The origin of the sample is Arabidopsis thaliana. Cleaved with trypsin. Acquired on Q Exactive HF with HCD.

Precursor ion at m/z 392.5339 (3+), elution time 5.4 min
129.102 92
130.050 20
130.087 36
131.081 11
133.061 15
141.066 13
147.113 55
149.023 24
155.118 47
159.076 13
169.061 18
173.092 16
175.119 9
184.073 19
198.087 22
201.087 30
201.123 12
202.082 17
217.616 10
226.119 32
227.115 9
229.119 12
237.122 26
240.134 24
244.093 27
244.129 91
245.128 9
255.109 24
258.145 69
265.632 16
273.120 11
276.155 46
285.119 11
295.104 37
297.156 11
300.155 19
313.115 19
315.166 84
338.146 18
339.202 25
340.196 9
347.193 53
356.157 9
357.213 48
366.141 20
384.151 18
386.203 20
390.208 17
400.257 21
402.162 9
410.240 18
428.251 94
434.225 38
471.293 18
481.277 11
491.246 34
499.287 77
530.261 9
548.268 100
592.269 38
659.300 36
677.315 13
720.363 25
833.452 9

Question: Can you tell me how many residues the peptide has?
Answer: 12 residues in total.

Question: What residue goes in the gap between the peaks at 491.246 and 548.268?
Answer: The gap amounts to 57.022; the matching residue is glycine (G) at residue mass 57.021.

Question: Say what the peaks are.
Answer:
mz,ion
147.113,y1
276.155,y2
347.193,y3
434.225,y4
217.616,y4++
491.246,y5
548.268,y6
677.315,y7
244.129,b2
357.213,b3
428.251,b4
499.287,b5
129.102,y1-H2O
130.087,y1-NH3
258.145,y2-H2O
237.122,y5-H2O++
530.261,y6-H2O
265.632,y6-H2O++
659.300,y7-H2O
226.119,b2-H2O
339.202,b3-H2O
410.240,b4-H2O
481.277,b5-H2O
400.257,a4
471.293,a5
131.081,int SA-CO
141.066,int SA-H2O
159.076,int SA
173.092,int AE-CO
184.073,int GGS-H2O
201.087,int AE
201.123,int DI-CO
202.082,int GGS
229.119,int DI
244.093,int EGG
273.120,int GGSA
300.155,int DIA

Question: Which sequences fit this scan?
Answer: {"KDIAAEGGSAEK": "near certain, 99%"}

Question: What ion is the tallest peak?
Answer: The signal at m/z 548.268 is annotated y6: the last 6 residues (GGSAEK), charge 1+.

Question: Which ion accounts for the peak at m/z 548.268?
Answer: m/z 548.268, ion y6, the last 6 residues (GGSAEK), charge 1+.

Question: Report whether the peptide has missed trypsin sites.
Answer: The count is 1, after K1.